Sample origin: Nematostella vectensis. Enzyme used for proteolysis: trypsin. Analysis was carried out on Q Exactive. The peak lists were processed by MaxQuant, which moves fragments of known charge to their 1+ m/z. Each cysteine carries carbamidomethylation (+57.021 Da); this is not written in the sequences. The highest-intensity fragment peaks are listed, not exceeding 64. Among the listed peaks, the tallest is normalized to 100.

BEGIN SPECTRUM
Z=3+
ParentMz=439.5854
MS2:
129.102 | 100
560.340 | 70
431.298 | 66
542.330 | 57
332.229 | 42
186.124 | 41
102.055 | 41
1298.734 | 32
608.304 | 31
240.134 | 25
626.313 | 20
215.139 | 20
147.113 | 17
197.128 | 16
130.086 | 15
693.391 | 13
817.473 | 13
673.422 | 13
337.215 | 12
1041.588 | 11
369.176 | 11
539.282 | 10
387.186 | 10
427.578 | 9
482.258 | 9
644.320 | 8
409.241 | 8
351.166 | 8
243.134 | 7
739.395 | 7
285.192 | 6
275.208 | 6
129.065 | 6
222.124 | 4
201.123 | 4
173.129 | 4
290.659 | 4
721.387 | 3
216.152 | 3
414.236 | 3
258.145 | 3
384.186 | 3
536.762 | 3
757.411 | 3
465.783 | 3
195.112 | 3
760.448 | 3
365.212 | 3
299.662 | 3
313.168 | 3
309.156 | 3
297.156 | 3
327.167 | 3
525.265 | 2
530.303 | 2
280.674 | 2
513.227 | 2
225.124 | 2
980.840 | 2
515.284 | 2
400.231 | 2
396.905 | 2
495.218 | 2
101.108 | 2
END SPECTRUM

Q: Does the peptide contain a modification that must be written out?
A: No reportable modification.

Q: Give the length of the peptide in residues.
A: It contains 12 residues.

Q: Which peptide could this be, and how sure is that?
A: EKELGSLEVGKK [0.99]

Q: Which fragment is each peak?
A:
y1	147.113
y2	275.208
y3	332.229
y4	431.298
y4++	216.152
y5	560.340
y5++	280.674
y6	673.422
y6++	337.215
y7	760.448
y8	817.473
y8++	409.241
y9++	465.783
y10++	530.303
b2	258.145
b3	387.186
b6	644.320
b7	757.411
y1-H2O	129.102
y1-NH3	130.086
y5-H2O	542.330
y8-H2O++	400.231
y10-H2O	1041.588
b2-H2O	240.134
b3-H2O	369.176
b4-H2O	482.258
b5-H2O	539.282
b6-H2O	626.313
b7-H2O	739.395
a1	102.055
int(SL-CO)	173.129
int(GK)	186.124
int(SL)	201.123
int(EL-CO)	215.139
int(EL-H2O)	225.124
int(EL)	243.134
int(VGK)	285.192
int(EVGK)	414.236
imm. K	101.108

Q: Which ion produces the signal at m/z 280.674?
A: The peak at m/z 280.674 is y5++: the last 5 residues (EVGKK), charge 2+.

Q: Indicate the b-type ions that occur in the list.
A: b2, b3, b6 and b7.